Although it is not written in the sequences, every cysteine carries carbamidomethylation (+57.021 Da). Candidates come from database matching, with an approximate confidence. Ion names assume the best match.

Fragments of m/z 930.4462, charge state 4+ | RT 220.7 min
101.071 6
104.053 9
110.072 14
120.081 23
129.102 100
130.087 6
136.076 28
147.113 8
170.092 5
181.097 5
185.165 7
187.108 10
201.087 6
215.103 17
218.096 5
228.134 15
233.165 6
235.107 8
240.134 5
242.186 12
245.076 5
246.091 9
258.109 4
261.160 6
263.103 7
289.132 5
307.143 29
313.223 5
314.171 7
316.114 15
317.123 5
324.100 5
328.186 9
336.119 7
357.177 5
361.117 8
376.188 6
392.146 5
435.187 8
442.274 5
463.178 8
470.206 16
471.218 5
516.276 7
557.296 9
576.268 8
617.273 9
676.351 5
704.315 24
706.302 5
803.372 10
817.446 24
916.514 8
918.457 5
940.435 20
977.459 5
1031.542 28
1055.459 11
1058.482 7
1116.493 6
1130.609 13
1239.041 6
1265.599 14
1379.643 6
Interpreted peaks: 147.113 y1 +K | 307.143 y2 +C | 470.206 y3 +Y | 617.273 y4 +F | 803.372 y6 +VS | 940.435 y7 +H | 1055.459 y8 +D | 1265.599 y10 +PI | 1379.643 y11 +N | 1058.482 y17++ | 242.186 b2 +LK | 313.223 b3 +A | 557.296 b5 +ED | 817.446 b7 +FI | 916.514 b8 +V | 1031.542 b9 +D | 516.276 b9++ | 1130.609 b10 +V | 129.102 y1-H2O | 130.087 y1-NH3 | 289.132 y2-H2O | 576.268 y9-NH3++ | 187.108 int. VS | 201.087 int. AE | 215.103 int. VD | 218.096 int. NM-CO | 228.134 int. IN | 233.165 int. FI-CO | 235.107 int. SF | 245.076 int. ED | 246.091 int. NM | 258.109 int. QE | 261.160 int. FI | 263.103 int. DF | 314.171 int. VDV | 316.114 int. AED | 324.100 int. YC | 328.186 int. IVD | 336.119 int. DYG | 361.117 int. NMD | 376.188 int. DFI | 392.146 int. EDF | 101.071 imm. Q | 104.053 imm. M | 110.072 imm. H | 120.081 imm. F | 136.076 imm. Y
Peptide call: LKAEDFIVDVINMDYGMQEKNPIDHVSFYCK (prob. 99%)
Elemental formula: C166H252N40O51S3; Calculated monoisotopic mass: 3717.7517 Da; Bond coverage: 17 of 30; Organism: Homo sapiens; Order not fixed by the main ion series: L1-K2, E4-D5, F6-I7, I11-D14, Y15-K20, P22-I23, V26-S27

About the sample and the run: Source organism: Homo sapiens. Cleavage enzyme: trypsin. Peptide fragmentation: HCD.